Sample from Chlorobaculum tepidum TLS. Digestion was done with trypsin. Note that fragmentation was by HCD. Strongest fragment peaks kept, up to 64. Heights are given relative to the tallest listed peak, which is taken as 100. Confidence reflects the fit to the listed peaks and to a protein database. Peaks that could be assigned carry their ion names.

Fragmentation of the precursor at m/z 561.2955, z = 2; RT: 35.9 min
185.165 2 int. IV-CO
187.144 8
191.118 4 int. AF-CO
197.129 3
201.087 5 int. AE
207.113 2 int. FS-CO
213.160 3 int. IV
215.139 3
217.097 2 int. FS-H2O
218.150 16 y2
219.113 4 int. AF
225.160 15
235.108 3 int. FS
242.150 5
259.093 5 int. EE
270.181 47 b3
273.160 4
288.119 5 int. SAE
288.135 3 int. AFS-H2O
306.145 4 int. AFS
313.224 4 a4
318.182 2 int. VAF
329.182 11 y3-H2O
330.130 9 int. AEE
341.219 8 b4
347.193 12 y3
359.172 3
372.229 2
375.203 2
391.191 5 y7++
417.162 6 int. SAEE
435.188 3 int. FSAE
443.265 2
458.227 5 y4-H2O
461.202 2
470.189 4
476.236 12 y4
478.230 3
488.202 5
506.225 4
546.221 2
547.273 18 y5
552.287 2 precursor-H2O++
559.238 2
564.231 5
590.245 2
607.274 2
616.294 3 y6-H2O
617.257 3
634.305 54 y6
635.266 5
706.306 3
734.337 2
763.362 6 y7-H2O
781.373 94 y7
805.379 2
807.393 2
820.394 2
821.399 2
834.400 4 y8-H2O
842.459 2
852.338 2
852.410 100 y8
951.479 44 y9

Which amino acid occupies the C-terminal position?
The residue is lysine (K).

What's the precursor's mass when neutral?
Take the m/z, subtract 1.00728, multiply what remains by 2, and you get 1120.576 Da.

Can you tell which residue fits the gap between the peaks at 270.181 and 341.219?
The gap equals 71.038 and corresponds to alanine (A), which has a residue mass of 71.037.

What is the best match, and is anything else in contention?
GIVAFSAEEAK
How sure: secure
Runners-up: none

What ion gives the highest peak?
At m/z 852.410 the ion is y8, which denotes the last 8 residues (AFSAEEAK), charge 1+.